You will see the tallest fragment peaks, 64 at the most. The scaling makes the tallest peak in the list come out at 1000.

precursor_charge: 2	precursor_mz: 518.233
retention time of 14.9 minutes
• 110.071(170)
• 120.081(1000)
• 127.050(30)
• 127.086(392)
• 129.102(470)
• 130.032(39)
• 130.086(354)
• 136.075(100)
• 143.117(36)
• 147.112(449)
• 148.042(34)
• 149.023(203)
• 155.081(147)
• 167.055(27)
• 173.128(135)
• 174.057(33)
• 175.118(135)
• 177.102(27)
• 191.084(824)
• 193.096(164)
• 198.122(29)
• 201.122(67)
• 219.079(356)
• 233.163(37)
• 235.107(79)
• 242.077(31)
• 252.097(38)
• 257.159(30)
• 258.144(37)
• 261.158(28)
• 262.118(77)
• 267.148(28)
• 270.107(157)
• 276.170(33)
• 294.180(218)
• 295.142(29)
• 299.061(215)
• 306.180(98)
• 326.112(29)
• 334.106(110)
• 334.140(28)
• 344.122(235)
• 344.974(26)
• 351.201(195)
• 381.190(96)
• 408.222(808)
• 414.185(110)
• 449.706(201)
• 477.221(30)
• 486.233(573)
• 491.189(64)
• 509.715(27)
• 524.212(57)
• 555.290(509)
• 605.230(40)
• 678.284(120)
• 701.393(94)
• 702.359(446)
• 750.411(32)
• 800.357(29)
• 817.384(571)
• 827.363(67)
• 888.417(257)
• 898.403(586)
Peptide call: M[Oxidation]ADFFGGFK
Chance of being right: 99%
Calculated mass: 1034.4532 Da
Matched intensity: 67%
Protein match: Myosin-2 heavy chain (mhcA, P08799)
Location: 2107-2115
Organism: Dictyostelium discoideum
Measured neutral mass: 1034.451 Da
Order not shown by the fragments: none
Fragment assignments:
  120.081 imm. F
  129.102 y1-H2O
  130.086 y1-NH3
  147.112 y1
  155.081 b2-CH4SO
  191.084 a2
  219.079 b2
  262.118 internal FGG
  267.148 internal FF-CO
  270.107 b3-CH4SO
  276.170 y2-H2O
  294.180 y2
  295.142 internal FF
  334.106 b3
  334.140 internal ADF
  351.201 y3
  408.222 y4
  486.233 p-CH4SO²⁺
  509.715 p-NH3²⁺
  555.290 y5
  678.284 b7-CH4SO
  702.359 y6
  800.357 y7-NH3
  817.384 y7
  888.417 y8

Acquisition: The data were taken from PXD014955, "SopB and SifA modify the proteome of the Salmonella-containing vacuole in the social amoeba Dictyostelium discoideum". Species in the dataset: Dictyostelium discoideum and Salmonella enterica subsp. enterica serovar Typhimurium str. 14028S. Experimental condition: fraction: gel slice 3. Proteins were proteolysed with trypsin. Instrument and fragmentation method: Q Exactive, HCD.